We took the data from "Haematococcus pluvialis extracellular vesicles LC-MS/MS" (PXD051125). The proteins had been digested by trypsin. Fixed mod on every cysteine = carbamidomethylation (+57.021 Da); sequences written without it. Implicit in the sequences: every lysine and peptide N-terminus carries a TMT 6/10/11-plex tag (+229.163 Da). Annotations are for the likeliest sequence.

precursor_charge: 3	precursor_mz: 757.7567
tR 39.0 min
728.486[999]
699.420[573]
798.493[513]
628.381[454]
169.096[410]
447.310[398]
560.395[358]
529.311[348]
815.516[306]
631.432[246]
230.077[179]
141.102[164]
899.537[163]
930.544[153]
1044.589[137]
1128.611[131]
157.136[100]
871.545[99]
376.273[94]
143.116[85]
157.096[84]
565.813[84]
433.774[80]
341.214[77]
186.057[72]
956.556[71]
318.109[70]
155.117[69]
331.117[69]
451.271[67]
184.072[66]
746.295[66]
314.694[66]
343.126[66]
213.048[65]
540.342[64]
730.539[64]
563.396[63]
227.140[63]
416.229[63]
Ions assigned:
376.27,y1 +K
447.31,y2 +A
560.40,y3 +L
631.43,y4 +A
728.49,y5 +P
815.52,y6 +S
930.54,y7 +D
1044.59,y8 +N
416.23,b2 +GE
529.31,b3 +I
628.38,b4 +V
699.42,b5 +A
798.49,b6 +V
899.54,b7 +T
956.56,b8 +G
1128.61,b10 +DG
871.55,a7
141.10,internal PA-CO
157.10,internal GV
169.10,internal PA
230.08,internal ND
Likeliest peptide: GEIVAVTGDGVNDSPALAK
Est. probability: 0.99
PTMs: only the fixed ones
Molecular formula: C93[13C]8H169N23[15N]2O33
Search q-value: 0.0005
Neutral mass: 2270.248 Da